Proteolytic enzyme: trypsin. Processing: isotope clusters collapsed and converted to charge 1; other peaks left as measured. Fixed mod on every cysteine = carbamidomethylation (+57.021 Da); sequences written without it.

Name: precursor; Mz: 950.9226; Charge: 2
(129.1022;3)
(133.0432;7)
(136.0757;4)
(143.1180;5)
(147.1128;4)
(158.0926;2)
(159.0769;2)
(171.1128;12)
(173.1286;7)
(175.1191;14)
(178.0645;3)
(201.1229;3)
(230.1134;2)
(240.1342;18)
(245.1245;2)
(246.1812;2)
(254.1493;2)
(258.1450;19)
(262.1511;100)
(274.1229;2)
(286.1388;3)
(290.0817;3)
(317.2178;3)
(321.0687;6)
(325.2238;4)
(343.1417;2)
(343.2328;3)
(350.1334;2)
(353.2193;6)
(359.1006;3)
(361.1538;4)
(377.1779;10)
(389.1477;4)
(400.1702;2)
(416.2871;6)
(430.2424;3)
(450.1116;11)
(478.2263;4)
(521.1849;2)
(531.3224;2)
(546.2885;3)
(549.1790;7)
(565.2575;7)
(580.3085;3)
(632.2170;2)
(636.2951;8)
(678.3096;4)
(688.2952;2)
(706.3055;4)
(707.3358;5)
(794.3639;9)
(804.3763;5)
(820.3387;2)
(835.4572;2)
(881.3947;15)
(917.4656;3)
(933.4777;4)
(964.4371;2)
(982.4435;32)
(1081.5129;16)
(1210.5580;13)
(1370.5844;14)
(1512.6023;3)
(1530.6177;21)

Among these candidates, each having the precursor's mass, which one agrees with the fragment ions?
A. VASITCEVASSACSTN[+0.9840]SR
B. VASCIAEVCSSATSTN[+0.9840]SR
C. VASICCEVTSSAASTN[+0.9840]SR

C = VASICCEVTSSAASTN[+0.9840]SR.

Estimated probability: 99%
Matched peaks: 175.1191 y1; 262.1511 y2; 377.1779 y3; 478.2263 y4; 565.2575 y5; 636.2951 y6; 707.3358 y7; 794.3639 y8; 881.3947 y9; 982.4435 y10; 1081.5129 y11; 1210.5580 y12; 1370.5844 y13; 1530.6177 y14; 171.1128 b2; 258.1450 b3; 820.3387 b7; 158.0926 y1-NH3; 245.1245 y2-NH3; 964.4371 y10-H2O; 1512.6023 y14-H2O; 240.1342 b3-H2O; 353.2193 b4-H2O; 143.1180 a2; 159.0769 internal AS; 173.1286 internal SI-CO; 201.1229 internal SI; 230.1134 internal SAA; 274.1229 internal IC; 290.0817 internal CE; 321.0687 internal CC; 343.1417 internal SIC-H2O; 361.1538 internal SIC; 389.1477 internal CEV; 450.1116 internal CCE; 521.1849 internal SICC; 549.1790 internal CCEV; 133.0432 C(cam) immonium